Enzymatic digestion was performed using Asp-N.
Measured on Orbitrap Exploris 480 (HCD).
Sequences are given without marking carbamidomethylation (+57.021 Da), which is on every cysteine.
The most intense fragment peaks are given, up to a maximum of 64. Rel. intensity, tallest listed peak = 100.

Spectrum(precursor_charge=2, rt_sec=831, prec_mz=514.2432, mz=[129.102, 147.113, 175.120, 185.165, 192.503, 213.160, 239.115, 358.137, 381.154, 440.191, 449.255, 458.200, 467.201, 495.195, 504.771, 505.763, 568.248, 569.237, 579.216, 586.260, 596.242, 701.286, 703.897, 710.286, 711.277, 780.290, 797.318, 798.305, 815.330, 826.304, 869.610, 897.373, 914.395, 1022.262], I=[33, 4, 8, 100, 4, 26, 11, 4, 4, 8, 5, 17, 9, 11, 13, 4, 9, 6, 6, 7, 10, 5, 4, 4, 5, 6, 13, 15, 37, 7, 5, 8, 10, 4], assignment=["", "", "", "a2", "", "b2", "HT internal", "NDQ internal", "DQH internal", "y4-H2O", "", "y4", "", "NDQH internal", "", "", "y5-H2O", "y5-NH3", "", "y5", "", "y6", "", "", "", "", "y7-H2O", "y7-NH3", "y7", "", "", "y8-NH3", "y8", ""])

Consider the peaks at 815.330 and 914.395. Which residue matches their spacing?
The gap comes to 99.065. The residue that fits is valine (V), residue mass 99.068.

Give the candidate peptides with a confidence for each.
LVNDQHTNS
Posterior probability: 99%

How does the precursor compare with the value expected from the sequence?
theoretical_mz=514.2438; error=-1.2 ppm.

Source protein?
Uncharacterized protein LOC113496765 (LOC113496765, A0A7E5VU75), residues 32 to 40; number of other genes with the same peptide: 1.